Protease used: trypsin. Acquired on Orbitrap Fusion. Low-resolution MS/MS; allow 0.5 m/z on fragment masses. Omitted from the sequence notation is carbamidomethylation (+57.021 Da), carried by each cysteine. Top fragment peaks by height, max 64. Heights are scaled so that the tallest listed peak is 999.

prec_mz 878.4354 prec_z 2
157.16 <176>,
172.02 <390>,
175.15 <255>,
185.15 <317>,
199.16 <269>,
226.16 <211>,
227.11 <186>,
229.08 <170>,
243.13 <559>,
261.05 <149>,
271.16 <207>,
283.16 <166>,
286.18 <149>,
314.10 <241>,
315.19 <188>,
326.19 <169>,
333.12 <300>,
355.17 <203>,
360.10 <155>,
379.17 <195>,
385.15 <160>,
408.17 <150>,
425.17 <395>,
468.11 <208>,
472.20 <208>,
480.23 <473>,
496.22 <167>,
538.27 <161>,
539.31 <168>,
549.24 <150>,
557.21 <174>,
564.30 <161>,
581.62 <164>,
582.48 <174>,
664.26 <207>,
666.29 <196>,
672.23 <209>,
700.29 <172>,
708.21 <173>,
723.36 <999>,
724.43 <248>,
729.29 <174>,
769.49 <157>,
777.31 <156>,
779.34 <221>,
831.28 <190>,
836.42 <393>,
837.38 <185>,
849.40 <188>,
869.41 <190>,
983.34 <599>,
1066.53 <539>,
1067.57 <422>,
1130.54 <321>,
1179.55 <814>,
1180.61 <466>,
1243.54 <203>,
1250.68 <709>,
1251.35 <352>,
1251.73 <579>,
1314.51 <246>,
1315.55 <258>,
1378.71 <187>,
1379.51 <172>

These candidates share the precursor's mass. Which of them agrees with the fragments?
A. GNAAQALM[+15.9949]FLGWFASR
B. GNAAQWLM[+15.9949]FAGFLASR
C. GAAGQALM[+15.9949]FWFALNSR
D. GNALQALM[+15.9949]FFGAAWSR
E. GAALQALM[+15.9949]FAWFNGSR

A

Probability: 99%
Peak identities: 723.36 -> y6, 983.34 -> y8, 243.13 -> b3, 480.23 -> y4, 425.17 -> b5-NH3, 836.42 -> y7, 172.02 -> b2, 1130.54 -> y9, 333.12 -> y3, 175.15 -> y1, 724.43 -> y6 M+1, 1314.51 -> y11, 314.10 -> b4, 226.16 -> b3-NH3, 1243.54 -> y10, 666.29 -> y5, 869.41 -> p-H2O(2+), 837.38 -> y7 M+1, 157.16 -> y1-H2O, 496.22 -> b6-NH3, 286.18 -> a4